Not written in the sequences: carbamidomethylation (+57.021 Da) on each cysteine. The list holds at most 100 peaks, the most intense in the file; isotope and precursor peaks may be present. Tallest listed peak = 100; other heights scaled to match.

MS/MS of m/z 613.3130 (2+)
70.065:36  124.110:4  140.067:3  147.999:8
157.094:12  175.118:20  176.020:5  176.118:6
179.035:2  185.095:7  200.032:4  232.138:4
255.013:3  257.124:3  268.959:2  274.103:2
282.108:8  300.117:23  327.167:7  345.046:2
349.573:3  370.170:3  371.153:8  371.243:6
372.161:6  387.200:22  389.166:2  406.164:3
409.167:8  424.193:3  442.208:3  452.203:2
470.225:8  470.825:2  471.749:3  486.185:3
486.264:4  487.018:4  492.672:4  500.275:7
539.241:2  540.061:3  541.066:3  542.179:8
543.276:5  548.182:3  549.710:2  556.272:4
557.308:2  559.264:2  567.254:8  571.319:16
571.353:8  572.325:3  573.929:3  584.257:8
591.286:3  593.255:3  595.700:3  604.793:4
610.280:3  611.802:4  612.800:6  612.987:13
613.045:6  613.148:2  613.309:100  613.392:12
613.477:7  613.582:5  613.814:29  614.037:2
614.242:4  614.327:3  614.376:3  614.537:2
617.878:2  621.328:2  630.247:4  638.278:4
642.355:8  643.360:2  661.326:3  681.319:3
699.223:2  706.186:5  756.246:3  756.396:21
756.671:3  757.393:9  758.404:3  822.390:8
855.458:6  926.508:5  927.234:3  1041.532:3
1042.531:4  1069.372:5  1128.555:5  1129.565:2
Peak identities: 613.31 (precursor(2+)) | 70.07 (immonium P) | 300.12 (b3) | 387.20 (y3) | 756.40 (y7) | 175.12 (y1) | 571.32 (y5) | 157.09 (a2) | 757.39 (y7 M+1) | 470.23 (b5) | 371.15 (b4) | 282.11 (b3-18) | 584.26 (b6) | 822.39 (b9-17) | 642.36 (y6) | 185.10 (b2) | 500.28 (y4) | 855.46 (y8) | 1128.56 (y11) | 926.51 (y9) | 638.28 (b7-17) | 556.27 (y11-17(2+)) | 604.79 (precursor-17(2+)) | 1042.53 (y10 M+1) | 257.12 (internal NAA) | 370.17 (y3-17) | 758.40 (y7 M+2) | 1041.53 (y10) | 572.33 (y5 M+1) | 452.20 (b5-18) | 1129.57 (y11 M+1) | 643.36 (y6 M+1) | 274.10 (internal SDA)
Peptide call: PSDAVNAALPDR - high, 99%
Molecular formula: C51H84N16O19; Matched intensity: 56%; Backbone bonds with an ion: 10 of 11; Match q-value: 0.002; Source protein: Formate hydrogenlyase subunit 3/multisubunit Na+/H+ antiporter, MnhD subunit (hyfB, I3R3H3); Residues: 471-482; Precursor neutral mass: 1224.611 Da; Order not fixed by the main ion series: P10-D11

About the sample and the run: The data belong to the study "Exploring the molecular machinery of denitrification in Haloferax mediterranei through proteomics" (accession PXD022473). The analysed material came from Haloferax mediterranei ATCC 33500. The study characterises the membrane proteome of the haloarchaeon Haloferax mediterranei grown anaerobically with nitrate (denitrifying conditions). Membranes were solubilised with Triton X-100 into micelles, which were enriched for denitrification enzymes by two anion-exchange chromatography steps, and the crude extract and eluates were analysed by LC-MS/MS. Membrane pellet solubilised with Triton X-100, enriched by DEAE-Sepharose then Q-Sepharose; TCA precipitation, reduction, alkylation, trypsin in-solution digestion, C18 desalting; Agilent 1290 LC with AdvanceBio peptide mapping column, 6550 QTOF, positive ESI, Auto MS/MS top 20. Experimental condition: strain: R-4 (ATCC 33500); material: membrane fraction (detergent micelles); genotype: wild type; treatment: anaerobic with 50 mM nitrate (denitrifying); time: 6 days anaerobic incubation; medium: 20% salt water with 0.5% yeast extract; extract: Triton X-100 solubilised membrane proteins; method: reversed-phase peptide LC, positive ESI QTOF, Auto MS/MS. The proteins were cleaved with trypsin. The experiment used CID for fragmentation.